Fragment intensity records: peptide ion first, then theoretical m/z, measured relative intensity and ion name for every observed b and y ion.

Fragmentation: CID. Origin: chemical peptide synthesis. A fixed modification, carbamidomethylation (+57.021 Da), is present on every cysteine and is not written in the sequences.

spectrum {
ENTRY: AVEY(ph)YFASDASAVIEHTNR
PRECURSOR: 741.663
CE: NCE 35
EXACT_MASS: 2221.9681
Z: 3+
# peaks
[289.162,3] = y2
[300.155,5] = b3
[328.659,3] = y5 2+
[385.201,4] = y6 2+
[390.210,5] = y3
[434.735,4] = y7 2+
[470.254,5] = y8 2+
[513.770,4] = y9 2+
[527.268,9] = y4
[543.185,17] = b4
[549.289,9] = y10 2+
[606.802,20] = y11 2+
[650.318,60] = y12 2+
[656.311,29] = y5
[685.837,93] = y13 2+
[706.248,29] = b5
[759.371,57] = y14 2+
[769.395,11] = y6
[840.902,71] = y15 2+
[853.317,15] = b6
[868.464,11] = y7
[917.390,4] = b16 2+
[924.354,16] = b7
[939.501,13] = y8
[962.417,100] = y16 2+
[967.914,4] = b17 2+
[1011.386,11] = b8
[1024.936,7] = b18 2+
[1026.533,4] = y9
[1026.939,97] = y17 2+
[1097.570,4] = y10
[1126.413,5] = b9
[1212.597,3] = y11
[1355.519,1] = b12
[1454.588,1] = b13
}

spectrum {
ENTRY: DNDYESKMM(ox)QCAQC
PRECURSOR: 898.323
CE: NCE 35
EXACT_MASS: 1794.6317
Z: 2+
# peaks
[307.107,7] = y2
[345.104,10] = b3
[378.144,8] = y3
[508.167,6] = b4
[538.175,21] = y4
[637.210,18] = b5
[644.743,2] = y10 2+
[666.233,20] = y5
[709.755,5] = b11 2+
[724.242,13] = b6
[726.275,11] = y11 2+
[745.273,15] = b12 2+
[783.788,12] = y12 2+
[809.303,100] = b13 2+
[813.269,24] = y6
[840.810,6] = y13 2+
[852.337,20] = b7
[944.309,28] = y7
[983.378,24] = b8
[1072.404,18] = y8
[1130.413,45] = b9
[1159.436,44] = y9
[1258.471,49] = b10
[1288.479,19] = y10
[1418.502,24] = b11
[1451.542,2] = y11
[1489.539,41] = b12
[1617.598,13] = b13
}

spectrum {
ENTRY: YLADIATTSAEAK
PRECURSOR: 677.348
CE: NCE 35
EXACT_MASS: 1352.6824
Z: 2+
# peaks
[218.150,3] = y2
[277.155,18] = b2
[347.193,3] = y3
[348.192,7] = b3
[389.701,1] = y8 2+
[418.230,8] = y4
[463.219,18] = b4
[505.262,15] = y5
[539.275,1] = y11 2+
[576.303,32] = b5
[595.817,2] = y12 2+
[606.309,17] = y6
[647.340,18] = b6
[707.357,44] = y7
[748.388,5] = b7
[778.394,100] = y8
[849.435,5] = b8
[891.478,22] = y9
[936.467,3] = b9
[1006.505,25] = y10
[1007.504,9] = b10
[1077.542,63] = y11
[1136.547,4] = b11
[1190.626,2] = y12
[1207.584,2] = b12
}

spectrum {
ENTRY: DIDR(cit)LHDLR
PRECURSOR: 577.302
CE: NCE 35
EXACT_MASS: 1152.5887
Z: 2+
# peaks
[175.119,4] = y1
[229.118,5] = b2
[270.648,2] = y4 2+
[288.203,100] = y2
[327.190,2] = y5 2+
[344.145,7] = b3
[403.230,19] = y3
[405.733,8] = y6 2+
[433.704,1] = b7 2+
[463.246,14] = y7 2+
[490.246,1] = b8 2+
[501.230,5] = b4
[519.788,24] = y8 2+
[540.289,31] = y4
[614.314,3] = b5
[653.373,34] = y5
[751.373,12] = b6
[810.458,3] = y6
[866.400,68] = b7
[925.485,5] = y7
[979.484,5] = b8
}

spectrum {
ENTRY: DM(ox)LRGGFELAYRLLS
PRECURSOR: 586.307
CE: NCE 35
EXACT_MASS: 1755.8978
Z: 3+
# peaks
[219.134,2] = y2
[332.218,1] = y3
[361.713,2] = y6 2+
[418.255,4] = y7 2+
[461.708,10] = b8 2+
[488.319,5] = y4
[518.250,43] = b9 2+
[553.769,58] = b10 2+
[635.300,4] = b11 2+
[651.382,33] = y5
[713.351,11] = b12 2+
[722.420,18] = y6
[747.925,2] = y13 2+
[769.893,67] = b13 2+
[793.366,1] = b7
[826.435,100] = b14 2+
[835.504,3] = y7
[922.409,8] = b8
[1035.493,2] = b9
}

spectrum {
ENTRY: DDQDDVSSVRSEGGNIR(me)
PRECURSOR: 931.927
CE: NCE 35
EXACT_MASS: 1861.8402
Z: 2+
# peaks
[302.219,2] = y2
[359.120,1] = b3
[451.744,2] = y8 2+
[474.147,2] = b4
[530.305,14] = y5
[588.310,4] = y11 2+
[589.174,3] = b5
[637.844,96] = y12 2+
[695.789,74] = b13 2+
[746.379,15] = y7
[752.871,2] = y14 2+
[775.274,2] = b7
[816.900,100] = y15 2+
[837.864,2] = b16 2+
[874.414,94] = y16 2+
[902.480,4] = y8
[1117.476,7] = b10
[1204.508,2] = b11
[1333.550,12] = b12
[1390.572,1] = b13
[1674.720,6] = b16
}

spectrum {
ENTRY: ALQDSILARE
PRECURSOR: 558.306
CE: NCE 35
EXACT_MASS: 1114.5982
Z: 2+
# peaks
[185.128,9] = b2
[304.162,44] = y2
[313.187,13] = b3
[344.703,2] = y6 2+
[375.199,71] = y3
[428.214,20] = b4
[466.246,100] = y8 2+
[484.780,73] = b9 2+
[488.283,77] = y4
[515.246,18] = b5
[522.788,9] = y9 2+
[601.367,25] = y5
[628.330,26] = b6
[688.399,24] = y6
[741.414,30] = b7
[803.426,43] = y7
[812.451,24] = b8
[931.484,21] = y8
[968.552,33] = b9
}